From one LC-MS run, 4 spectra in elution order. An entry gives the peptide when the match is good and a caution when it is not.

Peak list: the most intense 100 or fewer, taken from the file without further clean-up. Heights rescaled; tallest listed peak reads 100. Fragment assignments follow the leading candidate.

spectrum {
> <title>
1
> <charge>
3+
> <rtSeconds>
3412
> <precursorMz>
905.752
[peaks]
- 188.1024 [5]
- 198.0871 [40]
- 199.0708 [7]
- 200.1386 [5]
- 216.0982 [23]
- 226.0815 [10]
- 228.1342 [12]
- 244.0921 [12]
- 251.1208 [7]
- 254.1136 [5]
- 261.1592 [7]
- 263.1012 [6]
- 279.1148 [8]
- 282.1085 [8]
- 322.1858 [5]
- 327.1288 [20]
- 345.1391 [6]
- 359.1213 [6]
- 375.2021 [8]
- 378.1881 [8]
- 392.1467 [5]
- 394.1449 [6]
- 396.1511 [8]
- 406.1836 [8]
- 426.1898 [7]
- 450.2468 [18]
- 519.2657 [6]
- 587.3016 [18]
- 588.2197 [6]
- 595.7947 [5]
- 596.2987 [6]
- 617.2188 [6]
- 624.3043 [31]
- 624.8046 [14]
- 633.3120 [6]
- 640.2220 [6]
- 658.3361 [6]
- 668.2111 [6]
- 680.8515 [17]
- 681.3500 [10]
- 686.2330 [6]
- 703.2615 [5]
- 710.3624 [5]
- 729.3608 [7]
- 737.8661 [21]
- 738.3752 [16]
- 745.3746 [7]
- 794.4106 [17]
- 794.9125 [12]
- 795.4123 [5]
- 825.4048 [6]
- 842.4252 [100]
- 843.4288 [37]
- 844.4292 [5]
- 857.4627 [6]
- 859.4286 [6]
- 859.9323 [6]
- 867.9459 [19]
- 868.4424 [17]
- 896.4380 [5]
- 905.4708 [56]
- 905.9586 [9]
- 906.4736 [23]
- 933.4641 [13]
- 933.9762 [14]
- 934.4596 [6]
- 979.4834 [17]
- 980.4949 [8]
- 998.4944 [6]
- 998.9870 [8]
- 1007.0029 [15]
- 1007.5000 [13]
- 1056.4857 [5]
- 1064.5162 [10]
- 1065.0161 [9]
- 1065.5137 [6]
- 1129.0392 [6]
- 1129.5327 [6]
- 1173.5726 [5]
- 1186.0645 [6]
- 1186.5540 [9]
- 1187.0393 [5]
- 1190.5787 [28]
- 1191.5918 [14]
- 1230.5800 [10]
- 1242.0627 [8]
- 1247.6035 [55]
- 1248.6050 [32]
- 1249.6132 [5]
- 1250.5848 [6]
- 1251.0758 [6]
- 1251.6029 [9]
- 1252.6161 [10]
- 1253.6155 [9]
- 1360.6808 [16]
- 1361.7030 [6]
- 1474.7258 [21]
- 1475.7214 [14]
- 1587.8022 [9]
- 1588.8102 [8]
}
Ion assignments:
mz,ion
842.4252,y8
1247.6035,y12
198.0871,b2-H2O
843.4288,y8 13C
1248.6050,y12 13C
624.3043,y12++
1190.5787,y11
216.0982,b2
1474.7258,y14
737.8661,y14++
327.1288,b3-H2O
867.9459,y16++
587.3016,y5
450.2468,y4
868.4424,y16++ 13C
680.8515,y13++
979.4834,y9
794.4106,y15++
1360.6808,y13
1007.0029,y18++
1191.5918,y11 13C
1475.7214,y14 13C
624.8046,y12++ 13C
933.4641,y17++
1007.5000,y18++ 13C
794.9125,y15++ 13C
244.0921,EN internal
228.1342,LN internal
1230.5800,y12-NH3
1064.5162,y19++
226.0815,EN-H2O internal
681.3500,y13++ 13C
1587.8022,y15
1065.0161,y19++ 13C
375.2021,FLN internal
1242.0627,y22-NH3++
980.4949,y9 13C
1588.8102,y15 13C
279.1148,FM internal
406.1836,GPNH internal
729.3608,y14-NH3++
745.3746,y7
261.1592,FL internal
251.1208,FM-CO internal
1250.5848,y22++
859.9323,y16-NH3++ 13C
1129.0392,y20++
596.2987,y11++ 13C
825.4048,y8-NH3
658.3361,y6
1129.5327,y20++ 13C
1251.0758,y22++ 13C
359.1213,NED internal
345.1391,b3
998.4944,y18-NH3++
1186.0645,y21++
588.2197,b5
686.2330,b6-NH3
1065.5137,y19++ 13C2
859.4286,y16-NH3++
263.1012,DF internal
394.1449,DFM internal
392.1467,EDF internal
595.7947,y11++
188.1024,a2
200.1386,LN-CO internal
844.4292,y8 13C2
703.2615,b6
322.1858,y2
1249.6132,y12 13C2
1173.5726,y11-NH3
795.4123,y15++ 13C2
Proposed peptide: [Carbamidomethyl]-GTENEDFMFLNLGPNHPSAHGAFR
ID confidence: 75%
Not ruled out: other, 25%

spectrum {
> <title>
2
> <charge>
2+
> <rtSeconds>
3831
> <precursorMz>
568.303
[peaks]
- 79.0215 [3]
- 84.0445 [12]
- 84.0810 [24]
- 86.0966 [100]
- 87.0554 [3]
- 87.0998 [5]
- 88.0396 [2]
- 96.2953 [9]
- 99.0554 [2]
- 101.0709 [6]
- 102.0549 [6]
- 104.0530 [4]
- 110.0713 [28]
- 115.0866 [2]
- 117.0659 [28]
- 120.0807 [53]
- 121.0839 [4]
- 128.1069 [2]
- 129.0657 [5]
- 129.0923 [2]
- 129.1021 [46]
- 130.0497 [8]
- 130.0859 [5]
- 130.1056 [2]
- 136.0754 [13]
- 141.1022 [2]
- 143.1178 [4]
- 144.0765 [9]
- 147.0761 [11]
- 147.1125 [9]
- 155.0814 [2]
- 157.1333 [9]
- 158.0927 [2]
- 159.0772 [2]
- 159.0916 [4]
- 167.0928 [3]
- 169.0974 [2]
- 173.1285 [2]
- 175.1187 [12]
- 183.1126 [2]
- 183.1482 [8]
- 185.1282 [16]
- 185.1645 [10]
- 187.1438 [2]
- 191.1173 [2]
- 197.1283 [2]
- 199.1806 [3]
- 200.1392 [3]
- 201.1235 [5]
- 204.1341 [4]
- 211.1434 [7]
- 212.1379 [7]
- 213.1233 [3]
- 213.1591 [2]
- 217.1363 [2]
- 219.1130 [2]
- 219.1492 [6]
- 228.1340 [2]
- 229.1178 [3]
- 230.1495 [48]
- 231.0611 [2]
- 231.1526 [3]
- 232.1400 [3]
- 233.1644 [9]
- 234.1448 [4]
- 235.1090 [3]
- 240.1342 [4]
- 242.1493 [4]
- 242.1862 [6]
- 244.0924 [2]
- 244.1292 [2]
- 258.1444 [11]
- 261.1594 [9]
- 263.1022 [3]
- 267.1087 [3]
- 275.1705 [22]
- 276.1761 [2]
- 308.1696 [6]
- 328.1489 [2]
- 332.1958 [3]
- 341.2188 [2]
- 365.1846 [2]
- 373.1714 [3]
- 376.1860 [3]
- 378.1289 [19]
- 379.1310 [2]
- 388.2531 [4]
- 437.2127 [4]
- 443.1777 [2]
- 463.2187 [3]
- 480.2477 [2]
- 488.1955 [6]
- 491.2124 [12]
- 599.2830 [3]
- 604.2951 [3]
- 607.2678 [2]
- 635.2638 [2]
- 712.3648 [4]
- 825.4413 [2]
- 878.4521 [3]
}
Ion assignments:
mz,ion
86.0966,immonium L/I
120.0807,immonium F
230.1495,a2
117.0659,a1
84.0810,immonium K-NH3
275.1705,y2
378.1289,DDF internal
491.2124,LDDF internal
84.0445,immonium Q-NH3
147.0761,y1
258.1444,b2
130.0497,y1-NH3
488.1955,b4
101.0709,immonium Q
129.0657,y1-H2O
87.0998,immonium L/I 13C
121.0839,immonium F 13C
388.2531,y3
240.1342,b2-H2O
878.4521,y7
231.1526,a2 13C
376.1860,DFL internal
373.1714,b3
379.1310,DDF internal 13C
88.0396,immonium D
635.2638,b5
607.2678,a5
276.1761,y2 13C
Proposed peptide: [Carbamidomethyl]-SLDDFLIKQ
ID confidence: 70%
Not ruled out: SLD[Carbamidomethyl]DFLIKQ, 5%; other, 25%
The peaks do not settle the modification site.

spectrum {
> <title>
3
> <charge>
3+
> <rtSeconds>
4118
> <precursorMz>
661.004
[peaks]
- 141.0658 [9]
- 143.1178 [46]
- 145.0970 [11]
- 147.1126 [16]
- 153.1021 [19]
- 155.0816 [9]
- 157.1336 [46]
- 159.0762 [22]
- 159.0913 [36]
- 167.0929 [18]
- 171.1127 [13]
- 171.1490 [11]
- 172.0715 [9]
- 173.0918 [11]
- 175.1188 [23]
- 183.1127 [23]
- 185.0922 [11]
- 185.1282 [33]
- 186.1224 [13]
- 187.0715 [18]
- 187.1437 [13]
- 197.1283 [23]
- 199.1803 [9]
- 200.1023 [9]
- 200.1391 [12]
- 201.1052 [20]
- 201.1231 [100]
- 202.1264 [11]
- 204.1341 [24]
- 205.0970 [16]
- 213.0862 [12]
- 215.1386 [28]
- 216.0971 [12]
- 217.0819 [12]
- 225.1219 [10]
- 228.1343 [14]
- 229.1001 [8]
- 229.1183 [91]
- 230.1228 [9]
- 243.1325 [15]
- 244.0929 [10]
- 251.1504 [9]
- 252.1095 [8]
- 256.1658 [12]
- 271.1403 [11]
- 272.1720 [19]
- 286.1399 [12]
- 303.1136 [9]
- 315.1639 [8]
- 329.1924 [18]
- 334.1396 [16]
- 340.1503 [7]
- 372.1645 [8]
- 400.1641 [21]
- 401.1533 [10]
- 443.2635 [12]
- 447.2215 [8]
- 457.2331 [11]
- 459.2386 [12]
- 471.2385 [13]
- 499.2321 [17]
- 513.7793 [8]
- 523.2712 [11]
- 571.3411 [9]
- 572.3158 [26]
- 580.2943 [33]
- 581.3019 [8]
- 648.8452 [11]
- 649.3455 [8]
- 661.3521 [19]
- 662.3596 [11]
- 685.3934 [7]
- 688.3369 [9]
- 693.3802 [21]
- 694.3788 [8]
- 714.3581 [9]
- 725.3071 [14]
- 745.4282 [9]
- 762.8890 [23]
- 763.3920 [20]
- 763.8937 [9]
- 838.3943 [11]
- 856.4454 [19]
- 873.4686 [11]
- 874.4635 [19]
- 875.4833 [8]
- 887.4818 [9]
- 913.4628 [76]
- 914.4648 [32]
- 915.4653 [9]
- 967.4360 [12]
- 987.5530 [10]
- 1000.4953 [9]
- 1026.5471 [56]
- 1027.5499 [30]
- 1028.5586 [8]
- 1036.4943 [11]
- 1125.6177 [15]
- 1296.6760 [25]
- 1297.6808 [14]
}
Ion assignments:
mz,ion
201.1231,a2
229.1183,b2
913.4628,y8
1026.5471,y9
580.2943,y5
914.4648,y8 13C
1027.5499,y9 13C
1296.6760,y12
175.1188,y1
762.8890,y14++
693.3802,y6
400.1641,PMGN internal
763.3920,y14++ 13C
272.1720,y2
856.4454,y7
329.1924,y3
499.2321,PMGNV internal
1125.6177,y10
1297.6808,y12 13C
202.1264,a2 13C
271.1403,GNV internal
457.2331,b4
523.2712,y4
648.8452,y12++
230.1228,b2 13C
303.1136,MGN internal
714.3581,y13++
763.8937,y14++ 13C2
915.4653,y8 13C2
513.7793,y9++
581.3019,y5 13C
649.3455,y12++ 13C
694.3788,y6 13C
1028.5586,y9 13C2
Proposed peptide: VEIDPMGNVLGYIGH[Carbamidomethyl]GPR
ID confidence: 90%
Cleavages seen: 14 of 17
Taxon: Escherichia coli

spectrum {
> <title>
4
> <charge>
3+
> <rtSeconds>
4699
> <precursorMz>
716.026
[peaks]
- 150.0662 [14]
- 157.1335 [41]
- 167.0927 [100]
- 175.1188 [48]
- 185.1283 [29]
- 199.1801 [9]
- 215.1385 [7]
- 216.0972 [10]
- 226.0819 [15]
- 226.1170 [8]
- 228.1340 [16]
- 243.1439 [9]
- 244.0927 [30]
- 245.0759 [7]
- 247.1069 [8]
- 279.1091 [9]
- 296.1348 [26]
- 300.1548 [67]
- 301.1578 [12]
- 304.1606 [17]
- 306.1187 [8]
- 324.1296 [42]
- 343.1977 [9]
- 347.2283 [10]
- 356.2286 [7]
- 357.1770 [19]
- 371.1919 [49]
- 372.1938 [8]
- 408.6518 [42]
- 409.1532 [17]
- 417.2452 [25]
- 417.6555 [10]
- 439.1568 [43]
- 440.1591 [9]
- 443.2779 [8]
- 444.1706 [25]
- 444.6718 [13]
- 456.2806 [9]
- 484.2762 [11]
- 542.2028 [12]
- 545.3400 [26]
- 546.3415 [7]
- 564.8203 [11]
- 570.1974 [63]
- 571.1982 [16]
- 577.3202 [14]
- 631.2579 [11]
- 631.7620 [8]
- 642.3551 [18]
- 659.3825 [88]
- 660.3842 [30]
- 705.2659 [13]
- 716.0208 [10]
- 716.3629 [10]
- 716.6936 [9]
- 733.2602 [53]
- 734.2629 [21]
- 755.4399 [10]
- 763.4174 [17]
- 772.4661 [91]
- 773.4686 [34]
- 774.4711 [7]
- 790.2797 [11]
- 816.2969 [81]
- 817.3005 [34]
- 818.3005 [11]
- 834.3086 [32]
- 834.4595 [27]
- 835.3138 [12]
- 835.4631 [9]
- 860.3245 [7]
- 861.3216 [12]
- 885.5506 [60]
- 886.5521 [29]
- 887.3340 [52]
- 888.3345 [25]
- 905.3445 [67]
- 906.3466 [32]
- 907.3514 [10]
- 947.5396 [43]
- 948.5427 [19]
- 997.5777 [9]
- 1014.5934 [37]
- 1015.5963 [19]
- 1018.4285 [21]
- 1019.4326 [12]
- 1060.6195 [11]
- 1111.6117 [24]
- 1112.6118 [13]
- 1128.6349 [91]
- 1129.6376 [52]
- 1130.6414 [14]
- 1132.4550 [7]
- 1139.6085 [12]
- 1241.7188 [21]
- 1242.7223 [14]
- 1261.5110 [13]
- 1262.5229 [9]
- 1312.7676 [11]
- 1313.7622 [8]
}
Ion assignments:
mz,ion
167.0927,a1
772.4661,y6
1128.6349,y9
659.3825,y5
816.2969,b6-H2O
905.3445,b7
570.1974,b4
885.5506,y7
733.2602,b5
887.3340,b7-H2O
1129.6376,y9 13C
175.1188,y1
439.1568,b3
408.6518,b6-H2O++
324.1296,b2
157.1335,AI-CO internal
1014.5934,y8
817.3005,b6-H2O 13C
773.4686,y6 13C
906.3466,b7 13C
834.3086,b6
244.0927,NE internal
660.3842,y5 13C
886.5521,y7 13C
185.1283,AI internal
296.1348,a2
545.3400,y4
417.2452,y3
888.3345,b7-H2O 13C
444.1706,b7-H2O++
1111.6117,y9-NH3
1018.4285,b8
1241.7188,y10
734.2629,b5 13C
1015.5963,y8 13C
357.1770,INE internal
642.3551,y5-NH3
409.1532,b6-H2O++ 13C
304.1606,y2
571.1982,b4 13C
228.1340,IN internal
226.0819,NE-H2O internal
1130.6414,y9 13C2
1242.7223,y10 13C
705.2659,a5
1112.6118,y9-NH3 13C
444.6718,b7-H2O++ 13C
1261.5110,b10
542.2028,a4
1019.4326,b8 13C
835.3138,b6 13C
631.2579,b10++
564.8203,y9++
1312.7676,y11
818.3005,b6-H2O 13C2
755.4399,y6-NH3
216.0972,NE-CO internal
907.3514,b7 13C2
716.0208,prec+++
417.6555,b6++
440.1591,b3 13C
1262.5229,b10 13C
243.1439,NK internal
1313.7622,y11 13C
443.2779,y7++
631.7620,b10++ 13C
306.1187,b2-H2O
245.0759,ED internal
356.2286,INK internal
546.3415,y4 13C
774.4711,y6 13C2
Proposed peptide: [Carbamidomethyl]-HEDMYTAINELINKLER
ID confidence: 35%
Not ruled out: H[Carbamidomethyl]EDMYTAINELINKLER, 30%; HE[Carbamidomethyl]DMYTAINELINKLER, 5%; other, 30%
The peaks do not settle the modification site.

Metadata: The material is from Escherichia coli. The sample was digested using trypsin. Instrument: Q Exactive; fragmentation: HCD.